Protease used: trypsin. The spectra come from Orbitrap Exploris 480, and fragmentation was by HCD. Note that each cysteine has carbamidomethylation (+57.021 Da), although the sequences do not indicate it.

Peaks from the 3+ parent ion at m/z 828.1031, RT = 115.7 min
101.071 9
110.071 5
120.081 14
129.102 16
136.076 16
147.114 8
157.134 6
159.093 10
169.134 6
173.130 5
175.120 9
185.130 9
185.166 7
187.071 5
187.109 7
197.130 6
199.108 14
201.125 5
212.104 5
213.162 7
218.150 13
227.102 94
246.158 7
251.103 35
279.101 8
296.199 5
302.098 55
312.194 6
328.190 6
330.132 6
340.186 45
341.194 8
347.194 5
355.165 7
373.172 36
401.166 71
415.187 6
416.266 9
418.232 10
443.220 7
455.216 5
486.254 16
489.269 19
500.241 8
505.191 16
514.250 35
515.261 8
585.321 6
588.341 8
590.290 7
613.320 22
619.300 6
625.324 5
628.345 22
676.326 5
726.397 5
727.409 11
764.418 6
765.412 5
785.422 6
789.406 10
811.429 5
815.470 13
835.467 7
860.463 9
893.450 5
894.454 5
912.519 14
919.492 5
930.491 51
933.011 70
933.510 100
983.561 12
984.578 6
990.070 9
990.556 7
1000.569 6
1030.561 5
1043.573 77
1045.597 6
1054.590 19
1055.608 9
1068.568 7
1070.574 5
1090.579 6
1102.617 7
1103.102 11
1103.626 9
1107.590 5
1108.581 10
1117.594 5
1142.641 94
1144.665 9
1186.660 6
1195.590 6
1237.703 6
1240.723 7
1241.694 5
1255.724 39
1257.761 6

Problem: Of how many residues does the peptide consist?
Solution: 24 amino acid residues.

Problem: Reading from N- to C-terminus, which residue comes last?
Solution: Arginine, symbol R.

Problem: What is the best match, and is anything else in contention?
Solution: DYPEIPVVAEESVAAGKVPDIAGR
Confidence in the match: almost certain, 99%
Could also be: none found

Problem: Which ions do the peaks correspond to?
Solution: 175.120 is y1 | 416.266 is y4 | 628.345 is y6 | 727.409 is y7 | 912.519 is y9 | 983.561 is y10 | 1054.590 is y11 | 1240.723 is y13 | 785.422 is y16(2+) | 933.011 is y19(2+) | 1102.617 is y22(2+) | 279.101 is b2 | 505.191 is b4 | 1090.579 is b21(2+) | 1117.594 is b22-NH3(2+) | 251.103 is a2 | 136.076 is immonium Y | 933.510 is y19(2+) isotope
Apparently also in the isolation window: ADDVIVIDNLVAAEAK/2 at m/z 828.45, with 147.114 is y1 | 187.071 is b2 | 218.150 is y2 | 302.098 is b3 | 347.194 is y3 | 401.166 is b4 | 418.232 is y4 | 489.269 is y5 | 588.341 is y6 | 613.320 is b6 | 815.470 is y8 | 930.491 is y9 | 1068.568 is b10 | 1142.641 is y11